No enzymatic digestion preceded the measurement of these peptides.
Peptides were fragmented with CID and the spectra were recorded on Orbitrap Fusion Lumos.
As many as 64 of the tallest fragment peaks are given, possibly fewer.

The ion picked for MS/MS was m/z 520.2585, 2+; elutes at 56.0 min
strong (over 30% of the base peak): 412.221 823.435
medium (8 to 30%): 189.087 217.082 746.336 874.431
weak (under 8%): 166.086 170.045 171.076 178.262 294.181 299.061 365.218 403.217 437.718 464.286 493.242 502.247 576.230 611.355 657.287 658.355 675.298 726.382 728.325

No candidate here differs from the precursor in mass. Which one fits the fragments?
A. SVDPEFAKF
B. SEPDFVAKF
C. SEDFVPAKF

Selected: B, SEPDFVAKF.

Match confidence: secure
What each peak is:
166.086 y1
189.087 a2
217.082 b2
294.181 y2
365.218 y3
403.217 y7-H2O++
412.221 y7++
437.718 b8++
464.286 y4
576.230 b5
611.355 y5
657.287 b6-H2O
658.355 int(PDFVAK)
675.298 b6
726.382 y6
728.325 b7-H2O
746.336 b7
823.435 y7
874.431 b8